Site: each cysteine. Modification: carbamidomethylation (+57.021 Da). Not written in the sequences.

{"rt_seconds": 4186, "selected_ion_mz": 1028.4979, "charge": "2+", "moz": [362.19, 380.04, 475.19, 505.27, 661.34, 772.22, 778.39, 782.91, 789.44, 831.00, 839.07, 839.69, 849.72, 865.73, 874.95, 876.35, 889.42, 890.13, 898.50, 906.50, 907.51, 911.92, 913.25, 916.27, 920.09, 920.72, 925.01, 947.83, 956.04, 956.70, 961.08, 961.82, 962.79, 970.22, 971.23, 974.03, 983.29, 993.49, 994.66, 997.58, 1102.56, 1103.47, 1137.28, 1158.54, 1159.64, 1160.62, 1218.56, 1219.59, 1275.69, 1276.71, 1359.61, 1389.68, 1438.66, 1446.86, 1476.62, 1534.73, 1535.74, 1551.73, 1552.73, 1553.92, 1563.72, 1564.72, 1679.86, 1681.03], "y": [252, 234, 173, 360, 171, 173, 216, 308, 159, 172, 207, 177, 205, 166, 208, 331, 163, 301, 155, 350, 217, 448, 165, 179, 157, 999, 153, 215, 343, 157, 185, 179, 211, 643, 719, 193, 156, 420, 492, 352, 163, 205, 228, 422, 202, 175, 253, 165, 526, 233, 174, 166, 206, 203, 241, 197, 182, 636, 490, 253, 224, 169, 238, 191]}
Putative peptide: DYTLSSNGPQSKCIKCVV (99%)
Modified residues: only the fixed ones
Chemical formula: C86H142N24O30S2
Calculated monoisotopic mass: 2054.9765 Da
Precursor error: +2.3 ppm
Share of listed intensity explained: 47%
Backbone bonds with an ion: 14 of 17
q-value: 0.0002
Species: Schizosaccharomyces pombe
Precursor neutral mass: 2054.981 Da
Order not fixed by the main ion series: Y2-T3, P9-Q10, C16-V17
Ions assigned:
- y(4), 505.27
- y(6) +CI, 778.39
- y(7) +K, 906.50
- y(8) +S, 993.49
- y(10) +PQ, 1218.56
- y(11) +G, 1275.69
- y(12) +N, 1389.68
- y(13) +S, 1476.62
- y(14) +S, 1563.72
- y(15)++ +L, 839.07
- y(17)++ +YT, 971.23
- b(3) +DYT, 380.04
- b(13), 1438.66
- b(14) +I, 1551.73
- b(15) +K, 1679.86
- b(17)++ +CV, 970.22
- b(3)-H2O, 362.19
- b(4)-H2O, 475.19
- b(14)-NH3, 1534.73
- y(7)-NH3 or y(16)++, 889.42
- y(7) isotope, 907.51
- y(10) isotope, 1219.59
- y(11) isotope, 1276.71
- b(14)-NH3 isotope, 1535.74
- b(14) isotope, 1552.73
- y(14) isotope, 1564.72
- b(15) isotope, 1681.03

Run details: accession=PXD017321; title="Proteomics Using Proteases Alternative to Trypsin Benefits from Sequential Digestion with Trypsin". Material from Schizosaccharomyces pombe OY26 was analysed. Spectra were recorded on LTQ Orbitrap Elite using CID fragmentation. Fragment tolerance: 0.5 m/z.